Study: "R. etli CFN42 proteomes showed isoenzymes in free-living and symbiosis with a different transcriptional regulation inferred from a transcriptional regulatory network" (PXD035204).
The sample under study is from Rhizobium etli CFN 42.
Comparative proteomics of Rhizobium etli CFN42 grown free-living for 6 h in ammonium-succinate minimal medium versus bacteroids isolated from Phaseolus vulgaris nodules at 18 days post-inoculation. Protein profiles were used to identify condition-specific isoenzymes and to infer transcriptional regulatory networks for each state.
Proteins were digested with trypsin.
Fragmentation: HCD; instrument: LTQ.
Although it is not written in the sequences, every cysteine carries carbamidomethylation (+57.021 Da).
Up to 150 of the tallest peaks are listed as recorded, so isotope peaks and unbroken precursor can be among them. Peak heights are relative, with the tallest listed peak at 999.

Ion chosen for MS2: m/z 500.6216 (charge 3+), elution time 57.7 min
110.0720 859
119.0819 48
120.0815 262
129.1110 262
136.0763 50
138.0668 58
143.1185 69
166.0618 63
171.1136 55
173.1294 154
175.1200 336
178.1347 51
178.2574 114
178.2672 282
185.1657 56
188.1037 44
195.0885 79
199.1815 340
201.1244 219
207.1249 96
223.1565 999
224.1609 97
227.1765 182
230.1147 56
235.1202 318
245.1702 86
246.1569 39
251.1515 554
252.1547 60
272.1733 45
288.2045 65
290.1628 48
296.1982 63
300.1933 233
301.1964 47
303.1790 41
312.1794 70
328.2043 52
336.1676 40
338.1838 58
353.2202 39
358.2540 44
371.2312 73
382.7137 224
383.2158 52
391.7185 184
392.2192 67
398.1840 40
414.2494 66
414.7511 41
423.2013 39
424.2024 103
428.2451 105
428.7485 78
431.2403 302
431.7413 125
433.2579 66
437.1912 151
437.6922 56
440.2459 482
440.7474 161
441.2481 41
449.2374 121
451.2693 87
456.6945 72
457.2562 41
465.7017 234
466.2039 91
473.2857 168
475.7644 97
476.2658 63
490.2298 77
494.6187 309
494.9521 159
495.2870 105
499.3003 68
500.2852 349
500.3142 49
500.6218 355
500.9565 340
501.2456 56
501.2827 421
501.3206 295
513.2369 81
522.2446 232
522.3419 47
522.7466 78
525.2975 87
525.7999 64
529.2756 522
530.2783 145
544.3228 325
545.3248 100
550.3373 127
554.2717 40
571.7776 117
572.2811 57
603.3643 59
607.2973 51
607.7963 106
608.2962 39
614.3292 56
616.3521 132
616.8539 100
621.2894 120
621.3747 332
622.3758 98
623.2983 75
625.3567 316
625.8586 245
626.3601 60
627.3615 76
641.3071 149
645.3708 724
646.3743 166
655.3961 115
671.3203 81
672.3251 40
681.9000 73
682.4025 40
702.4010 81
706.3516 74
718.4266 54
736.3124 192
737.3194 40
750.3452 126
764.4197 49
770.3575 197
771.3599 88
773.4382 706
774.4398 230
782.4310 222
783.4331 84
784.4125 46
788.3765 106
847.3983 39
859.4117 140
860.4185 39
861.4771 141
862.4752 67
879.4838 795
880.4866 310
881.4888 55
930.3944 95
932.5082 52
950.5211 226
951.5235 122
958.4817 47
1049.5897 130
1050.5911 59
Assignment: HISIVAPHTAGQIR
Posterior probability: 99%
Elemental formula: C66H110N22O18; Calculated mass: 1498.8368 Da; Precursor error: +4.1 ppm; Bond coverage: 12 of 13; Protein: Hypothetical conserved protein (RHE_CH03207, Q2K5B4); Residues: 273-286; Precursor neutral mass: 1498.843 Da; Order not shown by the fragments: G11-Q12
Marked peaks: 110.07 is immonium H, 143.12 is internal VA-CO, 171.11 is internal VA, 173.13 is internal IS-CO, 175.12 is y1, 201.12 is internal IS, 207.12 is internal PH-CO, 223.16 is a2, 224.16 is a2 iso1, 230.11 is internal TAG, 235.12 is internal PH, 251.15 is b2, 252.15 is b2 iso1, 288.20 is y2, 300.19 is internal SIV, 301.20 is internal SIV iso1, 336.17 is internal PHT, 338.18 is b3, 371.23 is internal SIVA, 382.71 is y7-H2O^2, 383.22 is y7-H2O^2 iso1, 391.72 is y7^2, 392.22 is y7^2 iso1, 428.25 is b8^2, 428.75 is b8^2 iso1, 431.24 is y8-H2O^2, 431.74 is y8-H2O^2 iso1, 433.26 is b4-H2O, 440.25 is y8^2, 440.75 is y8^2 iso1, 441.25 is y8^2 iso2, 451.27 is b4, 473.29 is y4, 475.76 is y9^2, 476.27 is y9^2 iso1, 494.62 is prec-H2O^3, 494.95 is prec-H2O^3 iso1, 495.29 is prec-H2O^3 iso2, 500.62 is prec^3, 500.96 is prec^3 iso1, 522.34 is a5, 525.30 is y10^2, 525.80 is y10^2 iso1, 544.32 is y5, 545.32 is y5 iso1, 550.34 is b5, 603.36 is b6-H2O, 616.35 is y12-H2O^2, 616.85 is y12-H2O^2 iso1, 621.37 is b6, 622.38 is b6 iso1, 625.36 is y12^2, 625.86 is y12^2 iso1, 626.36 is y12^2 iso2, 627.36 is y6-H2O, 645.37 is y6, 646.37 is y6 iso1, 681.90 is y13^2, 682.40 is y13^2 iso1, 718.43 is b7, 764.42 is y7-H2O, 782.43 is y7, 783.43 is y7 iso1, 861.48 is y8-H2O, 862.48 is y8-H2O iso1, 879.48 is y8, 880.49 is y8 iso1, 881.49 is y8 iso2, 932.51 is y9-H2O, 950.52 is y9, 951.52 is y9 iso1, 1049.59 is y10, 1050.59 is y10 iso1